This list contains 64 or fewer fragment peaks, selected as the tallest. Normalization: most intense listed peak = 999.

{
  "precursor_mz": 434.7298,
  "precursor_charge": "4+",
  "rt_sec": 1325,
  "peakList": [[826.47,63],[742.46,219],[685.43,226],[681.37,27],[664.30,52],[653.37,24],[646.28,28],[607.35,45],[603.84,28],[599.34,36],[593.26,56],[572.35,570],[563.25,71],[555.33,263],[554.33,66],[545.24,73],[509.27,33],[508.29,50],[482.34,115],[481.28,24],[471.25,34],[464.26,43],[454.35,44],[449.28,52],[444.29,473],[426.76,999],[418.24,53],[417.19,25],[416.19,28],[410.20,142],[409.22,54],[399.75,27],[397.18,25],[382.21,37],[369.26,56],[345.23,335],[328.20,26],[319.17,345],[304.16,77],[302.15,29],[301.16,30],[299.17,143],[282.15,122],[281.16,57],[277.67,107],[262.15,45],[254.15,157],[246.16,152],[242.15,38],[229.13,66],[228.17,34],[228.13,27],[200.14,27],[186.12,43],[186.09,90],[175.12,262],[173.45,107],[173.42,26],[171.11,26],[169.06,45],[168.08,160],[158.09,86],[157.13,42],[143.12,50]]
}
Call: VKQDKINVFTEDGSR
How sure: confident
Mods: none; Theoretical neutral mass: 1734.8901 Da; Mass error: +0.0 ppm; Share of listed intensity explained: 17%; Bond coverage: 8 of 14; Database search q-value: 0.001; Observed mass: 1734.890 Da; Order taken from the database: V1-K2, Q3-D4, K5-N7, V8-F9, E11-D12
Peak assignments: 158.09 = y1-NH3 | 175.12 = y1 | 228.17 = b2 | 262.15 = y2 | 301.16 = y3-H2O | 302.15 = y3-NH3 | 319.17 = y3 | 397.18 = y7-H2O++ | 416.19 = y4-H2O | 471.25 = b4 | 545.24 = y5-H2O | 563.25 = y5 | 646.28 = y6-H2O | 664.30 = y6 | 826.47 = b7

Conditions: The origin of the sample is Fusobacterium nucleatum subsp. nucleatum ATCC 23726. The study maps the RNA landscape of Fusobacterium nucleatum and tests the regulatory sRNA FoxI by proteomics. Total protein or outer membrane fractions were analysed from bacteria carrying an empty vector, a FoxI overexpression plasmid, or a plasmid expressing the mutant FoxI-3C, with a gel region of interest analysed. Recorded for this sample: strain: ATCC 23726. The protease here was trypsin. Fragment spectra were generated by HCD and measured on Orbitrap Fusion.